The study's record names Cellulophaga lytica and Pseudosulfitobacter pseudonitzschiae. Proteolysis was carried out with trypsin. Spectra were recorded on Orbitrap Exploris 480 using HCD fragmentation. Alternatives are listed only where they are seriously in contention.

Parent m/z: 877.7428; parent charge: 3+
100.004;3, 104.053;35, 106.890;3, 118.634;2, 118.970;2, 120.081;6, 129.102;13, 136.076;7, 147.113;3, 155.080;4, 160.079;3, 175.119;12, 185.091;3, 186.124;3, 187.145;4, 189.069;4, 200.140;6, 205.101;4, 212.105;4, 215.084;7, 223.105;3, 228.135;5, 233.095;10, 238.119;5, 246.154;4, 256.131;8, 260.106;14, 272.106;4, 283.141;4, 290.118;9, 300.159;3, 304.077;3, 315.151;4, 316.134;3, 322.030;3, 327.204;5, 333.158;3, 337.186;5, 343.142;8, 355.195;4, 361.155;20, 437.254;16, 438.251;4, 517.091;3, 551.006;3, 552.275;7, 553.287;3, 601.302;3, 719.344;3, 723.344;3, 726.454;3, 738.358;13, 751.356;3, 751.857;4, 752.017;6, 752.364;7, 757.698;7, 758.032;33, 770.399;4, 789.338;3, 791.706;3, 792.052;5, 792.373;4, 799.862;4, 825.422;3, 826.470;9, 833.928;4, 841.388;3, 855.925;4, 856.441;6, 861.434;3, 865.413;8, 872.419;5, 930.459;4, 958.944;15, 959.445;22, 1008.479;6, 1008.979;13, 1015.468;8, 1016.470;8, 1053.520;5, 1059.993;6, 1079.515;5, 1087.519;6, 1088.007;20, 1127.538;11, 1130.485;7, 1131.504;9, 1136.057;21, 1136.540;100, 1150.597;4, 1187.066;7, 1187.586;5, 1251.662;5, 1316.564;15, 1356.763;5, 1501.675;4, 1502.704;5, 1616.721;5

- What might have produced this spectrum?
  AGMTPGTVGMLNGKWDNYWDYVR (0.99)

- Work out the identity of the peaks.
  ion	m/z
Imm-M	104.053
Imm-Y	136.076
y1	175.119
int TPG-H2O	238.119
int TPG	256.131
b3	260.106
int GMT-H2O	272.106
int GMT	290.118
a4	333.158
b4-H2O	343.142
b4	361.155
y3	437.254
y4	552.275
y5	738.358
b15²⁺	751.356
b15²⁺ iso1	751.857
b16-H2O²⁺	799.862
y15²⁺	958.944
y15²⁺ iso1	959.445
y16²⁺	1008.479
y16²⁺ iso1	1008.979
y7	1015.468
y7 iso1	1016.470
y18²⁺	1087.519
y19-NH3²⁺	1127.538
y8	1130.485
y19²⁺	1136.057
y9	1316.564
y11	1501.675

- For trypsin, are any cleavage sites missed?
  Number missed: 1, directly after K14.